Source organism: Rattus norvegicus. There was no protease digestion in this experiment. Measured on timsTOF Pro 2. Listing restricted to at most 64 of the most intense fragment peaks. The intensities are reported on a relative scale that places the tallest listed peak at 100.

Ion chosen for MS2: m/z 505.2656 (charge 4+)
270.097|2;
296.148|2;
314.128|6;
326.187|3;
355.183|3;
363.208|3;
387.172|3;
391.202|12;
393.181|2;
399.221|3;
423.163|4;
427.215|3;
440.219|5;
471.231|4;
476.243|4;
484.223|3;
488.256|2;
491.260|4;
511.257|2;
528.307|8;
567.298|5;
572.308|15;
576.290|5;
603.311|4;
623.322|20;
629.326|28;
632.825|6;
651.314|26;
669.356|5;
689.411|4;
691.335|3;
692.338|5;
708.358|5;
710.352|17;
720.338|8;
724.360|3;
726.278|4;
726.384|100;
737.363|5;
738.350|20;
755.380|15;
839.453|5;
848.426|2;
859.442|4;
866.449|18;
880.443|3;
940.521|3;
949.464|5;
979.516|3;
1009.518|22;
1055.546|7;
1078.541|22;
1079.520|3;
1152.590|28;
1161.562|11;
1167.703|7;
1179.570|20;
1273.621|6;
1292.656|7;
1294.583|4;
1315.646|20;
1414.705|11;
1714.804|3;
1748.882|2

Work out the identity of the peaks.
572.308 is y_5 | 629.326 is y_6 +G | 726.384 is y_7 +P | 839.453 is y_8 +L | 940.521 is y_9 +T | 1055.546 is y_10 +D | 1152.590 is y_11 +P | 391.202 is b_3 +SRF | 488.256 is b_4 +P | 651.314 is b_5 +Y | 738.350 is b_6 +S | 866.449 is b_7 +K | 1078.541 is b_9 +PD | 1179.570 is b_10 +T | 1292.656 is b_11 +L | 567.298 is b_15 3+ | 708.358 is y_7-H2O | 355.183 is y_7-NH3 2+ | 471.231 is b_4-NH3 | 720.338 is b_6-H2O | 848.426 is b_7-H2O | 1161.562 is b_10-H2O | 363.208 is a_3 | 623.322 is a_5 | 710.352 is a_6 | 1009.518 is prec 2+ | 314.128 is internal PDT | 427.215 is internal PDTL | 476.243 is internal PYSK

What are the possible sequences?
SRFPYSKPDTLPGPRKDG
Confidence: almost certain

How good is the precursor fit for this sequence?
Theoretical m/z = 505.2668, thus error = -2.4 ppm.

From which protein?
Actin-binding LIM protein 2 (Ablim2, Q6KC51), residues 506 to 523.

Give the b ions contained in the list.
b3, b4, b5, b6, b7, b9, b10, b11 and b15.

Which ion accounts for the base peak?
At m/z 726.384 the ion is y_7, which denotes the last 7 residues (PGPRKDG), charge 1+.